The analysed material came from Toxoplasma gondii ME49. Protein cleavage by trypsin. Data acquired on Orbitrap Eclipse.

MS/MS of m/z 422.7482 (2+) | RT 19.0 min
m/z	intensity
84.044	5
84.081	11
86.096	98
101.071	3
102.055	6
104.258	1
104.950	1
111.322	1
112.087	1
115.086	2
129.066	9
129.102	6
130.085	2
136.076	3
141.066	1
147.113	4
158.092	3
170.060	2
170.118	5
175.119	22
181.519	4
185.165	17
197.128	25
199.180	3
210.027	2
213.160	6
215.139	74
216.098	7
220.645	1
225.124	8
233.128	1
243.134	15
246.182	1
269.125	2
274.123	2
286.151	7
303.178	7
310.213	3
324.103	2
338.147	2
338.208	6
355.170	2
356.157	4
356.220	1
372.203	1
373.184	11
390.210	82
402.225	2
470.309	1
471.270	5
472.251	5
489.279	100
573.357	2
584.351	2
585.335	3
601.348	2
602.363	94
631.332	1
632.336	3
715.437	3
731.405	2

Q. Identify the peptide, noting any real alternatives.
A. EIIVSQR
Confidence: secure
Competing matches: none

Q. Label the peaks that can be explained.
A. 489.279 y4, 86.096 imm L/I, 602.363 y5, 390.210 y3, 215.139 a2, 175.119 y1, 185.165 internal IV-CO, 243.134 b2, 373.184 y3-NH3, 225.124 b2-H2O, 286.151 y2-NH3, 216.098 internal SQ, 303.178 y2, 102.055 a1, 213.160 internal IV, 338.208 b3-H2O, 472.251 y4-NH3, 84.044 imm E-H2O, 471.270 y4-H2O, 158.092 y1-NH3, 585.335 y5-NH3, 101.071 imm Q, 584.351 y5-H2O, 356.220 b3, 112.087 imm R-NH3, 372.203 y3-H2O

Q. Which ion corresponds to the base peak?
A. Ion: y4. m/z: 489.279. Corresponds to the last 4 residues (VSQR), charge 1+.